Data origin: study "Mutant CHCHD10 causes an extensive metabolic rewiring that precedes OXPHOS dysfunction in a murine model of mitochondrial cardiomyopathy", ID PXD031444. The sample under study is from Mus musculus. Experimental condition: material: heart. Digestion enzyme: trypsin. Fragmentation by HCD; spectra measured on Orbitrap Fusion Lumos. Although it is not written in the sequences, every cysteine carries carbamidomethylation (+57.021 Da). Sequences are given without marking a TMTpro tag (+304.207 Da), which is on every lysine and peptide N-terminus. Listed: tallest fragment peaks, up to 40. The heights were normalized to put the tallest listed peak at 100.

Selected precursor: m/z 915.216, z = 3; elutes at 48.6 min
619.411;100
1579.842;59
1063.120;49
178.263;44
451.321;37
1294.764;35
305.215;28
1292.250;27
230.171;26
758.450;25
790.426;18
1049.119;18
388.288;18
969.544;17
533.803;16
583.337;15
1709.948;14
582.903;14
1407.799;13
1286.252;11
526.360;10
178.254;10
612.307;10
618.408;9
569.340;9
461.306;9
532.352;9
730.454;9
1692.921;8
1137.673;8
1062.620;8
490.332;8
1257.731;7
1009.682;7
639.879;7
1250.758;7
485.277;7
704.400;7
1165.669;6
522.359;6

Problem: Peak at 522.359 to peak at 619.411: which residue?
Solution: The gap equals 97.052 and corresponds to proline (P), which has a residue mass of 97.053.

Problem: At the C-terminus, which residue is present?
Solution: K (lysine).

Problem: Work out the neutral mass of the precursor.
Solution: The value is 2742.626 Da, the product of (m/z − 1.00728) and 3.

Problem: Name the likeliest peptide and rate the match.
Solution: ARPEPNPVIEGDLKPAK
Conf.: 0.99

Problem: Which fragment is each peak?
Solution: cleaved tag at 305.215, y1 at 451.321, b6 2+ at 485.277, y2 at 522.359, y4 2+ at 526.360, b2 at 532.352, b7 2+ at 533.803, y5 2+ at 582.903, b8 2+ at 583.337, y3 at 619.411, b9 2+ at 639.879, b10 2+ at 704.400, a4 at 730.454, b4 at 758.450, b12 2+ at 790.426, b6 at 969.544, y14-H2O 2+ at 1049.119, b14 2+ at 1063.120, a8 at 1137.673, b8 at 1165.669, b10 at 1407.799, b12 at 1579.842, b13 at 1692.921

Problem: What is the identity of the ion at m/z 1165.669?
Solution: That peak, m/z 1165.669, is b8: the first 8 residues (ARPEPNPV), charge 1+.

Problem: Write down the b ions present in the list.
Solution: b2, b4, b6, b7, b8, b9, b10, b12, b13 and b14.

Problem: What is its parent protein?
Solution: NADH dehydrogenase [ubiquinone] 1 alpha subcomplex subunit 8 (Ndufa8, Q9DCJ5), residues 146 to 162.